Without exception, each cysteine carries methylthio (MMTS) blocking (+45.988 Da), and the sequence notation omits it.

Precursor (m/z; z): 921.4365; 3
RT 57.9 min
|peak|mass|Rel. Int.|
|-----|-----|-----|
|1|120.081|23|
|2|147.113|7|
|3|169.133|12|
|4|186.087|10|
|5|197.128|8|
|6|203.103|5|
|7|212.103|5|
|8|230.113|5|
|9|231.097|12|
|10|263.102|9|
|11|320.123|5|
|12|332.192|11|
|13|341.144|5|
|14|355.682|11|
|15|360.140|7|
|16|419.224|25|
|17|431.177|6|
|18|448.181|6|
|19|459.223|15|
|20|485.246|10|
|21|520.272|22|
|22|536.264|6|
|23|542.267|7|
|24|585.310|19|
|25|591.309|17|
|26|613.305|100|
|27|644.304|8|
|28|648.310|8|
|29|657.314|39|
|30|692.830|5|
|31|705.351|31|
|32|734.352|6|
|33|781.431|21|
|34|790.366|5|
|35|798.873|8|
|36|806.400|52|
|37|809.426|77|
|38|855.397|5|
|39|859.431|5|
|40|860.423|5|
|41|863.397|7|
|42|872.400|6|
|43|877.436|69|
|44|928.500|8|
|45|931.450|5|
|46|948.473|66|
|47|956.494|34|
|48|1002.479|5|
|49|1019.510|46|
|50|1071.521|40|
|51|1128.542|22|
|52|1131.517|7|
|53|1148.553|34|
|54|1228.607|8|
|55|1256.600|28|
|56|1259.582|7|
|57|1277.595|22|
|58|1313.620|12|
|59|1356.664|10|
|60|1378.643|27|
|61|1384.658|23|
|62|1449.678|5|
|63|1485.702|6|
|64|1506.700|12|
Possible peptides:
#1 RQAEGAPVFDGQGATEEAAATNATSGQK | 99%
Molecular formula: C113H180N36O45; Theoretical neutral mass: 2761.2903 Da; Bond coverage: 23 of 27; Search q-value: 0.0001; Protein match: WD repeat-containing protein 74 (AXG93_1842s1160, A0A176WGD3); Residues: 410-437; Taxon: Marchantia polymorpha; Measured neutral mass: 2761.288 Da
Assigned peaks: 613.31 b6, 809.43 b8, 877.44 y9, 948.47 y10, 806.40 y8, 1019.51 y11, 1071.52 b10, 657.31 b13++, 956.49 b9, 1148.55 y12, 705.35 y7, 1256.60 b12, 1378.64 y14, 419.22 y4, 120.08 imm F, 1384.66 b14, 1277.60 y13, 1128.54 b11, 520.27 y5, 781.43 a8, 585.31 a6, 591.31 y6, 459.22 internal PVFD, 169.13 internal PV-CO, 231.10 internal TE, 1313.62 b13, 1506.70 y16, 332.19 y3, 355.68 b7++, 485.25 b4, 1356.66 a14, 186.09 internal GQ, 263.10 internal FD, 798.87 b16-H2O++, 1228.61 a12, 648.31 b13-H2O++, 644.30 internal PVFDGQ, 928.50 a9, 197.13 internal PV, 542.27 b5, 1131.52 y12-NH3, 863.40 b17-H2O++, 1259.58 y13-H2O, 147.11 y1, 360.14 internal TEE, 734.35 b15-H2O++, 431.18 internal ATEE, 448.18 internal FDGQ, 536.26 b10++, 1485.70 b15, 872.40 b17++, 692.83 b14++, 1449.68 y15, 212.10 internal GAT-H2O, 1002.48 y11-NH3, 320.12 internal FDG, 230.11 internal GAT, 203.10 internal TE-CO, 931.45 y10-NH3, 859.43 y9-H2O

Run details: Sample origin: Marchantia polymorpha. Cleavage enzyme: trypsin. The spectra come from Orbitrap Exploris 480, and fragmentation was by HCD.